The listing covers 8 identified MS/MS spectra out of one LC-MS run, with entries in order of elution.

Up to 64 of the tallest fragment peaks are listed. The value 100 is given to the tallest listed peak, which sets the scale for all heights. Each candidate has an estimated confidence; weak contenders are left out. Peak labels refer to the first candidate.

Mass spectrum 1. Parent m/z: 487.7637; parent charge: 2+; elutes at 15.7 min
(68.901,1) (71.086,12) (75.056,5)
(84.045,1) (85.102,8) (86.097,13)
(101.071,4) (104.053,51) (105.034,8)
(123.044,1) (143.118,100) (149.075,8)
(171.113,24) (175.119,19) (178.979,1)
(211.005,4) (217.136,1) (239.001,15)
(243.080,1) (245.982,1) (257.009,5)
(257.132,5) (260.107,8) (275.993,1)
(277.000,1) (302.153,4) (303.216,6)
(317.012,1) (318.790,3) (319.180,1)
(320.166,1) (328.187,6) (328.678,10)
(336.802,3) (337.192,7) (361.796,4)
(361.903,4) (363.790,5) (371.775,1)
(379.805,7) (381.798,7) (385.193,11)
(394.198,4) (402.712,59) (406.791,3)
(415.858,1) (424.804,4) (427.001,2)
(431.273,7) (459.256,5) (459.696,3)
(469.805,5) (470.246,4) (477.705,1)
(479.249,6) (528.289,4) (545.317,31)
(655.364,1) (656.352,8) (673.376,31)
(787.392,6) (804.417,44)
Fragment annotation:
  175.12 y_1 +R
  303.22 y_2 +K
  431.27 y_3 +Q
  545.32 y_4 +N
  673.38 y_5 +Q
  337.19 y_5(2+)
  804.42 y_6 +M
  402.71 y_6(2+)
  459.26 y_7(2+) +I
  171.11 b_2 +GI
  302.15 b_3 +M
  528.29 y_4-17
  656.35 y_5-17
  328.68 y_5-17(2+)
  787.39 y_6-17
  394.20 y_6-17(2+)
  143.12 a_2
  479.25 p-17(2+)
  260.11 internal MQ
  84.05 immonium Q-17
  86.10 immonium L/I
  101.07 immonium Q
  104.05 immonium M
Call: GIMQNQKR, 0.99
Formula: C39H71N15O12S
Precursor mass error: +0.1 ppm

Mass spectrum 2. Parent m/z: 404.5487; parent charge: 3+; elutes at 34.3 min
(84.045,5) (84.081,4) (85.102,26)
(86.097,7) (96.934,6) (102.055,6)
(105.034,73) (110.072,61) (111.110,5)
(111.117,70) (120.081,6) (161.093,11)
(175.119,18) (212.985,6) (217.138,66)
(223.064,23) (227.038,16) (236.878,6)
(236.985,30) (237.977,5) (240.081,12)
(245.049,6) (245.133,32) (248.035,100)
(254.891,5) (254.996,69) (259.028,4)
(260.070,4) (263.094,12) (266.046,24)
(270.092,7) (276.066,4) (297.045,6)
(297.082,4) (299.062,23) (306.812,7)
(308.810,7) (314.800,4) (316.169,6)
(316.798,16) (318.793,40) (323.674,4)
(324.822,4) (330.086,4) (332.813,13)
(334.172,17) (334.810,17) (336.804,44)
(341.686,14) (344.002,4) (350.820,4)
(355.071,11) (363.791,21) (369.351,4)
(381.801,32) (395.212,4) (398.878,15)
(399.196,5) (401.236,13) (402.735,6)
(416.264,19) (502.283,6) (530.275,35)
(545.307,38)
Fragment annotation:
  175.12 y_1 +R
  416.26 y_3 +QL
  545.31 y_4 +E
  341.69 y_5(2+) +H
  401.24 b_3 +RMI
  530.28 b_4 +E
  334.17 b_5(2+) +H
  502.28 a_4
  398.88 p-17(3+)
  84.05 immonium E-18
  86.10 immonium L/I
  102.06 immonium E
  110.07 immonium H
Call: RMIEHEQLR, 0.98
Formula: C50H86N18O15S
Precursor mass error: +0.2 ppm

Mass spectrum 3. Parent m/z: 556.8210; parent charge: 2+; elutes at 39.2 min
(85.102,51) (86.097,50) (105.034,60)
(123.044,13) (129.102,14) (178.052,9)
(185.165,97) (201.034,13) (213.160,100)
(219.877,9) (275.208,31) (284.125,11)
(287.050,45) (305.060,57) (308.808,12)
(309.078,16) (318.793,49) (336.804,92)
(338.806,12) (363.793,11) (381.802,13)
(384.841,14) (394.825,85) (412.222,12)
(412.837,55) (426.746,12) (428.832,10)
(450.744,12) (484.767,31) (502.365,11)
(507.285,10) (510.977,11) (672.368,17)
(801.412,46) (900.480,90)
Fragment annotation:
  275.21 y_2 +KK
  672.37 y_6
  801.41 y_7 +E
  900.48 y_8 +V
  450.74 y_8(2+)
  507.29 y_9(2+) +L
  213.16 b_2 +VL
  129.10 y_1-18
  185.17 a_2
  284.13 internal PAD
  412.22 internal PADK
  86.10 immonium L/I
Call: VLVENPADKK, 0.99
Formula: C49H85N13O16
Precursor mass error: +3.3 ppm

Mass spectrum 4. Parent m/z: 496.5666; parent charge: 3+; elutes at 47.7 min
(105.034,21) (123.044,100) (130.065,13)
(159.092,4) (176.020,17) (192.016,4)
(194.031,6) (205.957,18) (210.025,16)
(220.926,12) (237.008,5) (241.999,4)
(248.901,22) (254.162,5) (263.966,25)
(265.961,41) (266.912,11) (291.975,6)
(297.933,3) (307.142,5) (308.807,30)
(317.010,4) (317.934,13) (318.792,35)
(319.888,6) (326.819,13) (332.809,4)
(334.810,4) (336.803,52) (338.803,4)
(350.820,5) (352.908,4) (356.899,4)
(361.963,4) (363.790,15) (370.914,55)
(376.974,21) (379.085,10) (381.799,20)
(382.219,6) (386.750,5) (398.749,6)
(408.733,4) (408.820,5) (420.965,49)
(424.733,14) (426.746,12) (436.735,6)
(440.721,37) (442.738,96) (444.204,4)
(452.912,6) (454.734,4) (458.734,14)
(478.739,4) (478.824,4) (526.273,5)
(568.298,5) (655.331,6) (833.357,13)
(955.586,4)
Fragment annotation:
  307.14 y_2 +C[+57.0215]K
  444.20 y_3 +H
  833.36 y_6 +PYE
  254.16 b_2 +RP
  382.22 b_3 +Q
  568.30 b_4 +W
  655.33 b_5 +S
  159.09 immonium W
Call: RPQWSPYEHC[+57.0215]K, 0.90
Formula: C66H94N20O18S
Precursor mass error: +0.3 ppm

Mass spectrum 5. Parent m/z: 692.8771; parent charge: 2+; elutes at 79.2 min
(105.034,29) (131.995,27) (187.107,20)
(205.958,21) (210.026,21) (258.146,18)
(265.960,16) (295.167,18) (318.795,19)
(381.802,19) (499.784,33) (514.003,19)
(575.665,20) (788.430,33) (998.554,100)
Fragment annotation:
  788.43 y_7
  998.55 y_9 +PI
  499.78 y_9(2+)
  187.11 b_2 +SV
  258.15 b_3 +A
Call: SVAEPIGTVEQVR, 0.90
Formula: C59H101N17O21
Precursor mass error: +2.8 ppm

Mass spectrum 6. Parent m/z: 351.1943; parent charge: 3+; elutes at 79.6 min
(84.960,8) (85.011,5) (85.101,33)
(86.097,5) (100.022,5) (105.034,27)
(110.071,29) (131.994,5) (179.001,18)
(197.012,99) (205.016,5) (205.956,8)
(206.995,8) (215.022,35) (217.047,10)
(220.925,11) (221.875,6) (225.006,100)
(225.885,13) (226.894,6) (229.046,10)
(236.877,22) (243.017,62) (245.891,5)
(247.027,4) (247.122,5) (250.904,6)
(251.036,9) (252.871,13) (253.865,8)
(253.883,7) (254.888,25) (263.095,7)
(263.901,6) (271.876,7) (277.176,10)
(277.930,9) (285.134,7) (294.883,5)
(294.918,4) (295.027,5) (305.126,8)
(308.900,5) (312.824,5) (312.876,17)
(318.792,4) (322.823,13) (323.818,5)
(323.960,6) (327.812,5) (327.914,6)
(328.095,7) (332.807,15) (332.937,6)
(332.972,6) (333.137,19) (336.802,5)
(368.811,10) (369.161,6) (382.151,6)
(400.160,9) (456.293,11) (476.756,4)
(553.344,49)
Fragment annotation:
  456.29 y_4
  553.34 y_5 +P
  277.18 y_5(2+)
  476.76 y_8(2+) +DFH
  86.10 immonium L/I
  110.07 immonium H
Call: VDFHPPALR, 0.90
Formula: C49H74N14O12
Precursor mass error: +0.0 ppm

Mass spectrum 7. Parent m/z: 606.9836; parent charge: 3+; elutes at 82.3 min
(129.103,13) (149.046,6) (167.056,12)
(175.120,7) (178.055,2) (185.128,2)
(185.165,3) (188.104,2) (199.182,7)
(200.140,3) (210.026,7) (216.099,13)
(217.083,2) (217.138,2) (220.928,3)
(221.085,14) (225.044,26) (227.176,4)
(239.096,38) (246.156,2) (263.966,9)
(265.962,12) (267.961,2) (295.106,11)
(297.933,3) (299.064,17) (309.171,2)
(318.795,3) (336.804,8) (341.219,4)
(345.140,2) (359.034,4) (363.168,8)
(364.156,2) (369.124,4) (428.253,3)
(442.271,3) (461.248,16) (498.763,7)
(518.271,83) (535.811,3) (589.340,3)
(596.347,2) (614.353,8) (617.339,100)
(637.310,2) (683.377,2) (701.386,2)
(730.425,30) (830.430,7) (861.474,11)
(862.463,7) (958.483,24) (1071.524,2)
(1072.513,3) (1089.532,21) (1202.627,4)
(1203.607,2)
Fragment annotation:
  175.12 y_1 +R
  246.16 y_2 +A
  461.25 y_4 +SQ
  518.27 y_5 +G
  617.34 y_6 +V
  309.17 y_6(2+)
  730.43 y_7 +I
  861.47 y_8 +M
  200.14 b_2 +AK
  428.25 b_4 +ID
  614.35 b_6 +SV
  701.39 b_7 +S
  830.43 b_8 +E
  958.48 b_9 +Q
  1089.53 b_10 +M
  1202.63 b_11 +I
  596.35 b_6-18
  683.38 b_7-18
  1071.52 b_10-18
  1072.51 b_10-17
  188.10 internal SQ-28
  216.10 internal SQ
  217.08 internal SE
  345.14 internal SEQ
Call: AKIDSVSEQMIVGSQAR, 0.99
Formula: C75H131N23O27S
Precursor mass error: -0.9 ppm

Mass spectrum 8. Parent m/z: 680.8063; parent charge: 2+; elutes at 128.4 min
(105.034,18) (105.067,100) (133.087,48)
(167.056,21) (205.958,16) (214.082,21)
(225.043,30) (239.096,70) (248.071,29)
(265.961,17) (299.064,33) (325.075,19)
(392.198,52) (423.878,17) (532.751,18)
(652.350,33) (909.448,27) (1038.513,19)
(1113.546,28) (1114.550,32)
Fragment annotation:
  392.20 y_3 +NMK
  652.35 y_5 +FL
  909.45 y_7 +EQ
  1113.55 y_9 +GF
  248.07 b_2 +SC[+57.0215]
  1038.51 y_8-18
  1114.55 y_9+i
Call: SC[+57.0215]GFEQFLNMK, 0.90
Formula: C59H89N15O18S2
Precursor mass error: +2.1 ppm

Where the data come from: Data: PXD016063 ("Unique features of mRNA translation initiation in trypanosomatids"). The study covers Leishmania tarentolae and Trypanosoma cruzi strain CL Brener. The study determines the cryo-EM structure of the 43S pre-initiation complex from Trypanosoma cruzi and compares features with mammals. Mass spectrometry identified the protein composition of purified initiation complexes, including a kinetoplastid-specific DDX60-like helicase. The proteins underwent trypsin digestion. The spectra were recorded on Q Exactive.